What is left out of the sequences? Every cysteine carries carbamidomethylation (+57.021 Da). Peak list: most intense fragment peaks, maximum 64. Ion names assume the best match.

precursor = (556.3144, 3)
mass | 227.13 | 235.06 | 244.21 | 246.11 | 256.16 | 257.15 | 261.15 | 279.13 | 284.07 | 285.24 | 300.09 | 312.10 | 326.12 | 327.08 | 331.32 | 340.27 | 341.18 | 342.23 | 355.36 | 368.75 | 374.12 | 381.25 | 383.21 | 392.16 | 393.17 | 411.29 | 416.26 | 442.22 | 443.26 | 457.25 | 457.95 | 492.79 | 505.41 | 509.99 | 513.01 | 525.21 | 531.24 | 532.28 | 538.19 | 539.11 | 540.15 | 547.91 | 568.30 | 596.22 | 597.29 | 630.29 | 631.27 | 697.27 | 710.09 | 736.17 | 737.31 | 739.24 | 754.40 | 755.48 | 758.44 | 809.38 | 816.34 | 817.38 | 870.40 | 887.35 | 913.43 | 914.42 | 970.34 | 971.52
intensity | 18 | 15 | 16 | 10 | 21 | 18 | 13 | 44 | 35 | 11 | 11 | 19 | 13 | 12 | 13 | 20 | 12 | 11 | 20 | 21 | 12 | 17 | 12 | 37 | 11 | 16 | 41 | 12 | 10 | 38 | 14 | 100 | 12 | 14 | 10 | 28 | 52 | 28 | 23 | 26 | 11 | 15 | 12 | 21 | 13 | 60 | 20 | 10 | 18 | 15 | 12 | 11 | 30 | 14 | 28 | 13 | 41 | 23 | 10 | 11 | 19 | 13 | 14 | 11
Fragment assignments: 630.29 y5, 531.24 y4, 816.34 y6, 416.26 y3, 457.25 y7(2+), 284.07 a2, 754.40 b7, 525.21 b4, 817.38 y6 M+1, 596.22 b5, 631.27 y5 M+1, 913.43 y7, 312.10 b2, 411.29 b3, 755.48 b7 M+1, 914.42 y7 M+1, 383.21 a3, 697.27 b6
Match: K(but)IVNATGPWVDQLR
Confidence: fairly confident, 85%
Modified residues: butyrylation on K1
Elemental formula: C76H123N21O21
Theoretical neutral mass: 1665.9202 Da
Error: +0.7 ppm
Matched intensity: 38%
Bonds covered: 10 of 13
Species: Bacillus subtilis

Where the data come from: The sample comes from Bacillus subtilis subsp. subtilis NCIB 3610 = ATCC 6051 = DSM 10. Sample details: strain: NCIB 3610; material: pellicle biofilm cells; time: 28 h. Digestion protease: trypsin. Tandem mass spectra were obtained by HCD. Fragments were measured at unit resolution, so match them within 0.5 m/z.